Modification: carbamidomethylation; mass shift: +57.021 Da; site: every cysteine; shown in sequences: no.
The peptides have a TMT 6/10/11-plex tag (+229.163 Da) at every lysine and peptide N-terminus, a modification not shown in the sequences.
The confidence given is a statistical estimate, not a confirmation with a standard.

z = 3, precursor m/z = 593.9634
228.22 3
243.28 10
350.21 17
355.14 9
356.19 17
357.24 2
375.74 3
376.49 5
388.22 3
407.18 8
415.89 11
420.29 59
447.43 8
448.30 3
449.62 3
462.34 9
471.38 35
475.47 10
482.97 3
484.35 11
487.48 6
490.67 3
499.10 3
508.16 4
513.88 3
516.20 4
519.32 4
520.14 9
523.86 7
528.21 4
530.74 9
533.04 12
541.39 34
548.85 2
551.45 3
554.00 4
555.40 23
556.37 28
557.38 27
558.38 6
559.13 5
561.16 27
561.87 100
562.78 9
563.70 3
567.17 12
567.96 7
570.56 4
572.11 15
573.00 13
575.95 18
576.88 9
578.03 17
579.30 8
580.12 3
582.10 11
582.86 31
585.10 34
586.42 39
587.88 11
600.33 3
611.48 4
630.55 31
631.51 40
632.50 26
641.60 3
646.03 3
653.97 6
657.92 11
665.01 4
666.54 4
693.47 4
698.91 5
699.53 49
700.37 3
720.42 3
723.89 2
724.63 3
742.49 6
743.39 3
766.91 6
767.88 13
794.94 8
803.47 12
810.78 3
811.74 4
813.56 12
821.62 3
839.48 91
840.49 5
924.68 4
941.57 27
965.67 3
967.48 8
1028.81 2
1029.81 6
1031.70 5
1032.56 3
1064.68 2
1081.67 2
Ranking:
1) AGEVINQPM(ox)M(ox)MAAR	about even, 45%
2) AGEVINQPMM(ox)M(ox)AAR	about even, 45%
3) AGEVINQPM(ox)MM(ox)AAR	less likely, 5%
Precursor neutral mass: 1778.868 Da
Fragment assignments for the leading candidate: 742.49 y(6) | 839.48 y(7) | 420.29 y(7)++ | 967.48 y(8) | 484.35 y(8)++ | 1081.67 y(9) | 541.39 y(9)++ | 487.48 b(3) | 586.42 b(4) | 699.53 b(5) | 813.56 b(6) | 941.57 b(7) | 471.38 b(7)++ | 520.14 b(8)++ | 767.88 b(12)++ | 803.47 b(13)++ | 462.34 b(7)-H2O++ | 657.92 b(10)-H2O++ | 700.37 b(5) 13C | 743.39 y(6) 13C | 840.49 y(7) 13C

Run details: Sampled organism(s): Mus musculus. Cross-sectional aging study of hearts from genetically diverse Diversity Outbred mice at 6, 12 and 18 months of age, combining transcriptome and TMT proteome data to find age-related changes and genetic loci modulating them. Ten mice of mixed age and sex were labelled per TMT 10-plex batch, and each batch was fractionated. The sample: strain: Diversity Outbred; material: heart; mixed in run: 10 mice of ages 6, 12 and 18 months, both sexes. Enzyme used for proteolysis: trypsin. Tandem mass spectra were obtained on Orbitrap Fusion by means of CID fragmentation. Expect fragment mass errors of up to 0.5 m/z.